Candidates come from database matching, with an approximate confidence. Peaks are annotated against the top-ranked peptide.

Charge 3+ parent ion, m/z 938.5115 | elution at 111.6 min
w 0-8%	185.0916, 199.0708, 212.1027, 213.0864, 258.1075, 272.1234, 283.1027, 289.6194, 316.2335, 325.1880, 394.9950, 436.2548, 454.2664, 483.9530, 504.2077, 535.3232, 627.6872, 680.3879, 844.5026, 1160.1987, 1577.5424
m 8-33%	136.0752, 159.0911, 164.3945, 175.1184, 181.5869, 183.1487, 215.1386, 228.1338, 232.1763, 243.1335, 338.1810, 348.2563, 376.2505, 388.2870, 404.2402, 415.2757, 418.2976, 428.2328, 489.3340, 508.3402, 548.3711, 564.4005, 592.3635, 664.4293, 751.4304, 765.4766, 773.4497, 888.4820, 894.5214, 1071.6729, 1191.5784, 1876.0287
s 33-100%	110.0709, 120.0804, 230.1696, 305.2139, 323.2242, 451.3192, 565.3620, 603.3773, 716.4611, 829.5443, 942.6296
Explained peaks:
y1+	451.3192
y2+	508.3402
y3+	565.3620
y4+	664.4293
y5+	765.4766
y6+	894.5214
b1+	376.2505
b2+	489.3340
b3+	603.3773
b4+	716.4611
b5+	829.5443
b6+	942.6296
b7+	1071.6729
a1+	348.2563
internal-LE-CO	215.1386
internal-IN	228.1338
internal-LE	243.1335
internal-TSWE	504.2077
imm(W)	159.0911
whole tag	305.2139
Candidates:
* (+304.21)-AINILLEGNSDTTSWETVGGK(+304.21)	very strong
PTMs: a TMTpro tag on the N-terminus and a TMTpro tag on K21
Chemical formula: C111[13C]14H203N27[15N]4O41
Precursor error: +0.8 ppm
Matched intensity: 55%
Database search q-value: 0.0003
Measured neutral mass: 2812.513 Da
Order taken from the database: G8-W15

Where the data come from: Species: Mus musculus. Sample details: material: chondrocytes; extract: total protein (unenriched); fraction: 10. Proteolytic enzyme: trypsin. Run on Orbitrap Fusion Lumos.